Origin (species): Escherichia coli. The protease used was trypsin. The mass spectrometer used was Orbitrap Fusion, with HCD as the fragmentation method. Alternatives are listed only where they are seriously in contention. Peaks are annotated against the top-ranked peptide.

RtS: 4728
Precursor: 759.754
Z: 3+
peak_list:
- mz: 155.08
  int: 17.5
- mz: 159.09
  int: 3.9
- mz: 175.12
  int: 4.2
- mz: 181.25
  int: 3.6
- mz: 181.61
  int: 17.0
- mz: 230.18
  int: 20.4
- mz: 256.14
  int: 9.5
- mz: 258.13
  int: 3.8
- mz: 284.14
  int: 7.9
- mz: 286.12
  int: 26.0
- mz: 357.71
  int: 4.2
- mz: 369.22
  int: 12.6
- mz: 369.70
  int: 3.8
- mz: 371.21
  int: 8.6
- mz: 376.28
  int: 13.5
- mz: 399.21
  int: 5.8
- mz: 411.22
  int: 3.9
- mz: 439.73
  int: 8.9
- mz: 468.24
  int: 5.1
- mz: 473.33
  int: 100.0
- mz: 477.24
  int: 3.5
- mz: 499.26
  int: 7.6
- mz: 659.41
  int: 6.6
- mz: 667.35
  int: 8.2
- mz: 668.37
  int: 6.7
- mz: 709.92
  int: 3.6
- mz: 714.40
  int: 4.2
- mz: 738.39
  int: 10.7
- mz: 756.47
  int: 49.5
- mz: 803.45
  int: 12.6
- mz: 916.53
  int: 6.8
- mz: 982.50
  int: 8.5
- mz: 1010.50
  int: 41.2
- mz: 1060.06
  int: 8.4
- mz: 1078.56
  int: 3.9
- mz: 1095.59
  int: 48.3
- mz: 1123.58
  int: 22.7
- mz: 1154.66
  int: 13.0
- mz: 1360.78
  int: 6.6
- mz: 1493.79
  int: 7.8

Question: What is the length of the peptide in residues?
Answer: 21 residues long.

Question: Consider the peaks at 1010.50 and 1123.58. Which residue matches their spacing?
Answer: Between the peaks lies a gap of 113.08, matching leucine or isoleucine (L/I), for which the residue mass is 113.08.

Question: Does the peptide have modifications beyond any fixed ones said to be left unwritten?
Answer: Yes, list a TMT 6/10/11-plex tag on K21.

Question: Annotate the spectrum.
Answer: 155.08: int(PG), 159.09: immonium W, 256.14: int(PW-28), 284.14: int(PW), 286.12: int(PGM), 369.70: b8(2+), 376.28: y1, 399.21: int(IPGM), 411.22: b9-18(2+), 439.73: b10-18(2+), 468.24: b11-18(2+), 473.33: y2, 477.24: b11(2+), 499.26: b5, 659.41: y3, 667.35: b7, 738.39: b8, 756.47: y4, 982.50: a12, 1010.50: b12, 1095.59: a13, 1123.58: b13, 1154.66: y8

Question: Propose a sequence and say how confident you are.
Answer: RAEAAPAATGGGIPGMLPWPK(tmt), 99%

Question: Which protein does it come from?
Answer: Dihydrolipoyllysine-residue acetyltransferase component of pyruvate dehydrogenase complex (aceF, P06959), residues 371 to 391.

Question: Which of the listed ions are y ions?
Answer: y1, y2, y3, y4 and y8.

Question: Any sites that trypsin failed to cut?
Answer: 1 altogether: after R1.